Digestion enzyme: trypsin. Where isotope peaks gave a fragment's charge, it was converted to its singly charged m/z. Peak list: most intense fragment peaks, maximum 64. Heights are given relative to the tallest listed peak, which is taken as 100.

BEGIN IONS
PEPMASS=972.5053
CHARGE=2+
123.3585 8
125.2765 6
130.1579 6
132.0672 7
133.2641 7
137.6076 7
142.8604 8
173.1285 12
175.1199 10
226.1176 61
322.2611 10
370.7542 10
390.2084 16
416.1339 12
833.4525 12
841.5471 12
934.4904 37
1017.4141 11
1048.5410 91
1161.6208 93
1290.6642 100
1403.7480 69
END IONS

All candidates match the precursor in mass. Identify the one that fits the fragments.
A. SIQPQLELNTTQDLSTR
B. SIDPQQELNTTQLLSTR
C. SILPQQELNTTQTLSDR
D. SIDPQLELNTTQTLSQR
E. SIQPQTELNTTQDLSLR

It's D: SIDPQLELNTTQTLSQR.

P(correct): 0.99
Assigned peaks:
175.12 → y1 +R
390.21 → y3 +SQ
833.45 → y7
934.49 → y8 +T
1048.54 → y9 +N
1161.62 → y10 +L
1290.66 → y11 +E
1403.75 → y12 +L
173.13 → a2
226.12 → int. PQ